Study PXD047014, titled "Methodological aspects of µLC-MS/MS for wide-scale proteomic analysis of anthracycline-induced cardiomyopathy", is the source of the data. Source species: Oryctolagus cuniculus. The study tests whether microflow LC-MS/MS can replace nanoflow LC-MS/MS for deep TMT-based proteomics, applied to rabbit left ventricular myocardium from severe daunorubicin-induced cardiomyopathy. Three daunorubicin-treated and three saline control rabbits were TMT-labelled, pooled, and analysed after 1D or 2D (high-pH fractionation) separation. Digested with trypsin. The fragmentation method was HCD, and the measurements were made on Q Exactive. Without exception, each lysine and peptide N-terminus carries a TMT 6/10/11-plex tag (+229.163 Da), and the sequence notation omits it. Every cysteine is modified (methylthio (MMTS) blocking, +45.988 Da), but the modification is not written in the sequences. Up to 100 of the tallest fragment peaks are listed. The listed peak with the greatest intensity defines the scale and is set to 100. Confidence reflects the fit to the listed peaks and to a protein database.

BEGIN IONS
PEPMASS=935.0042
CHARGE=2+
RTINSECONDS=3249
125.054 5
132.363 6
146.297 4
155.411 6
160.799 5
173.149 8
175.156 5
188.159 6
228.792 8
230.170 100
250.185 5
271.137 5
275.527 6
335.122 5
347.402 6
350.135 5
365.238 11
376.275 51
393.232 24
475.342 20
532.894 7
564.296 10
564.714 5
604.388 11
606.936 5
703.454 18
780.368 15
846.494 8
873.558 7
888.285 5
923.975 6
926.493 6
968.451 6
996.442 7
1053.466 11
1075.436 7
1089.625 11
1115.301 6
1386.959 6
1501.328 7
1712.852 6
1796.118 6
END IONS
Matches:
1) YGNTDSEGIVEVK	high
Chemical formula: C76[13C]8H135N17[15N]2O28
Calculated mass: 1867.9933 Da
Mass error: +0.3 ppm
Share of listed intensity explained: 66%
Bonds covered: 9 of 12
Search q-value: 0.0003
Protein match: Complement factor I (CFI, A0A5F9CAP0)
Protein's organism: Oryctolagus cuniculus
Neutral mass: 1867.994 Da
Stretches of unproven order: G2-N3, T4-D5, S6-E7
Fragment assignments: 230.17 tag ion, 376.28 y1, 393.23 b1, 475.34 y2, 703.45 y4, 780.37 b5, 365.24 a1, 604.39 y3, 1053.47 b8, 1089.63 y8, 564.30 b3, 873.56 y6, 996.44 b7, 968.45 a7, 926.49 prec-NH3²⁺